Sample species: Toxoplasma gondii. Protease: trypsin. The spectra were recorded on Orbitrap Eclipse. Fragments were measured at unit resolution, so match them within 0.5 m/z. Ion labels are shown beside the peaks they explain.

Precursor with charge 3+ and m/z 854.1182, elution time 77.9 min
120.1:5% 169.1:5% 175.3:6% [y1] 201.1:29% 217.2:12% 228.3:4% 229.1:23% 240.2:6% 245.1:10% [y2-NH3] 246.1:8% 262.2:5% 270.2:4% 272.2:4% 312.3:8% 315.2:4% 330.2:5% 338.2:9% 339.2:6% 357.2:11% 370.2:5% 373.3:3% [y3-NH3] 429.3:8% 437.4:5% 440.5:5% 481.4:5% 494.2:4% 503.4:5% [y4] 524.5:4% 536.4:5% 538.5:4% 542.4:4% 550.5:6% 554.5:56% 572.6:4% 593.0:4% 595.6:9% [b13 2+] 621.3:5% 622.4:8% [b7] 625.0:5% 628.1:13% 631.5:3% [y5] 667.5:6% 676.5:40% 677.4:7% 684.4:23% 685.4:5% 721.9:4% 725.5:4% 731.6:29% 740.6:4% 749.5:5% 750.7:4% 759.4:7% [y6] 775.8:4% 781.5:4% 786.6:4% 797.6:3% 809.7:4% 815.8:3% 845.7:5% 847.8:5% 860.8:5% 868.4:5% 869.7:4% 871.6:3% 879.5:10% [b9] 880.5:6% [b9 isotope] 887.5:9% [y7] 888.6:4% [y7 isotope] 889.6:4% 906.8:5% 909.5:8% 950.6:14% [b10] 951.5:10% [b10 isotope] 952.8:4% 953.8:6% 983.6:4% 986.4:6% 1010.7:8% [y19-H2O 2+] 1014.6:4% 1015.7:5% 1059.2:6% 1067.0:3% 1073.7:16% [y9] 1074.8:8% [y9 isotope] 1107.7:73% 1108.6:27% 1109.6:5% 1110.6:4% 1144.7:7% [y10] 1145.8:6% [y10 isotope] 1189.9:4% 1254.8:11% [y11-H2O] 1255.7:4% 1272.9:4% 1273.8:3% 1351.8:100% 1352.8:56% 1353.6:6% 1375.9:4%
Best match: AHGVSAVWAAPAAVQASVQQQLQSR
How sure: 99%
Close rivals: none close
Molecular formula: C111H178N36O34
Theoretical neutral mass: 2559.3306 Da
Mass error: +0.8 ppm
Intensity explained: 17%
Bonds covered: 11 of 24
Protein match: Transmembrane protein (TGME49_213910, S8FC61)
Protein's organism: Toxoplasma gondii
Measured neutral mass: 2559.333 Da
Stretches of unproven order: A1-V7, W8-A9, P11-A13, V14-Q15, S17-V18, L22-S24